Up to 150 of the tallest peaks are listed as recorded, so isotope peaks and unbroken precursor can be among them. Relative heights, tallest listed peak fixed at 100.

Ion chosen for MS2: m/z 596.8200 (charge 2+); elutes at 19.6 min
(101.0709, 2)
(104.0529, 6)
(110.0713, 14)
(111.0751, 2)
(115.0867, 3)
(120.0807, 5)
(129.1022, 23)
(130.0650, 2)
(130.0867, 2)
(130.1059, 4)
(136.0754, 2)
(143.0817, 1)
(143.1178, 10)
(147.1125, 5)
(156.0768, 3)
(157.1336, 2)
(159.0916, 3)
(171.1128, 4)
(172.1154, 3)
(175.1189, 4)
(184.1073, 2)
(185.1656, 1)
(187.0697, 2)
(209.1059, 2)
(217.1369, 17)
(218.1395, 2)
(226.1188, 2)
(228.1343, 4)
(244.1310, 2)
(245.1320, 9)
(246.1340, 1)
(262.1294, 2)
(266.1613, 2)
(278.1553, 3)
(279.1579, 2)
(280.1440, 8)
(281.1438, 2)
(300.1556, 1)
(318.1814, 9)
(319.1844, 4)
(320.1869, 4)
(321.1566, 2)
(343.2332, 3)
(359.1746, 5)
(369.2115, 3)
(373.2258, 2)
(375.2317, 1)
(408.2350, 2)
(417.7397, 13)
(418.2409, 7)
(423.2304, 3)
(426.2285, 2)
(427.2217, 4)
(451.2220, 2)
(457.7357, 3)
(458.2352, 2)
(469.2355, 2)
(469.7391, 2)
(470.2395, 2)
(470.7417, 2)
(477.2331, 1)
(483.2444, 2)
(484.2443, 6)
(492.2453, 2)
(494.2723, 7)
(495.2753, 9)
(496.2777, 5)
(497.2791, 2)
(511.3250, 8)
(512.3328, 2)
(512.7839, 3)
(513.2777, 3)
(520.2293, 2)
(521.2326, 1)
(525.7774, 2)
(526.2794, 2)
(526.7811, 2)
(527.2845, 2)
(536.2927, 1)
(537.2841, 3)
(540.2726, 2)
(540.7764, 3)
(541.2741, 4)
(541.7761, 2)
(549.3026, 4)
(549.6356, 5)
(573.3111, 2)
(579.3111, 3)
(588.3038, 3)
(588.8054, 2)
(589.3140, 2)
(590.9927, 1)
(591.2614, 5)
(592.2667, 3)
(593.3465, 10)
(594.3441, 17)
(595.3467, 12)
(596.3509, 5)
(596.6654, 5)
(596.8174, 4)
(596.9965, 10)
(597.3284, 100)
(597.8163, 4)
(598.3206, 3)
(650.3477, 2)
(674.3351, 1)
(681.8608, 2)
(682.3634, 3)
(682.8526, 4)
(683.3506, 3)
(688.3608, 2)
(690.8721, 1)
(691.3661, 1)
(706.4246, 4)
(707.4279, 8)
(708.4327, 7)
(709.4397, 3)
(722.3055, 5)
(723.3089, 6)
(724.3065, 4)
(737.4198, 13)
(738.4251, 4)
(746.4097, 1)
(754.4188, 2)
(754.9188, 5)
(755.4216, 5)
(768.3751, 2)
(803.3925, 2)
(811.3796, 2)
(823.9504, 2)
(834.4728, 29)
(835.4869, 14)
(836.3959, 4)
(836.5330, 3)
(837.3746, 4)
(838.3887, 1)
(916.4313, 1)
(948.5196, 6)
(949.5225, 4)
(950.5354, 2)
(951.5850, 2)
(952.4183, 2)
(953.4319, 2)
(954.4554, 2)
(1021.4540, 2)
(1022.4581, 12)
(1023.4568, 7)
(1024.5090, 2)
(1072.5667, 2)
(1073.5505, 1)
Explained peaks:
- y8, 834.4728
- y1-H2O, 129.1022
- a2, 217.1369
- y8²⁺, 417.7397
- y7, 737.4198
- b2, 245.1320
- y5, 511.3250
- y8²⁺ 13C, 418.2409
- immonium M, 104.0529
- y9, 948.5196
- b3, 359.1746
- y1, 147.1125
- y7 13C, 738.4251
- y9 13C, 949.5225
- y1-H2O 13C, 130.1059
- y3, 343.2332
- y7²⁺, 369.2115
- internal PPEPA, 492.2453
- a2 13C, 218.1395
- y5 13C, 512.3328
- y1-NH3, 130.0867
- b2 13C, 246.1340
Proposed sequence: MLNPPEPAPVK
Estimated confidence: 90%
Other candidates: none in contention
PTMs: none
Calculated mass: 1191.6322 Da
Precursor error: -5.6 ppm
Explained intensity: 24%
Cleavages seen: 6 of 10
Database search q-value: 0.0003
Protein: ParB-like partition protein (Amuc_0133, B2ULT3)
Position in protein: 225-235
Organism: Akkermansia muciniphila
Precursor neutral mass: 1191.625 Da
Order taken from the database: M1-L2, P5-E6, P7-A8, P9-V10
Likely interfering peptide: AAHKQNWDKIVGVYR (3+, m/z 595.66): b2 143.0817, y1 175.1189, b4 408.2350, y4 494.2723, b5 536.2927, y6 706.4246

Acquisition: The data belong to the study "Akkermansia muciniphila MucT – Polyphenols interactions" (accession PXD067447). organism=Akkermansia muciniphila ATCC BAA-835. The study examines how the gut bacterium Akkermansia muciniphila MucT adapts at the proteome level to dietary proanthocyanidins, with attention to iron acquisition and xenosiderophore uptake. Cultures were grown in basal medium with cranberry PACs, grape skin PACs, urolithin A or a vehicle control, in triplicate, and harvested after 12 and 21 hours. Conditions of this sample: strain: MucT (ATCC BAA-835); material: cells; medium: basal medium; treatment: vehicle control; time: 12 h. Enzymatic digestion was performed using trypsin. Mass spectrometer: Orbitrap Exploris 480. Fragmentation method: HCD.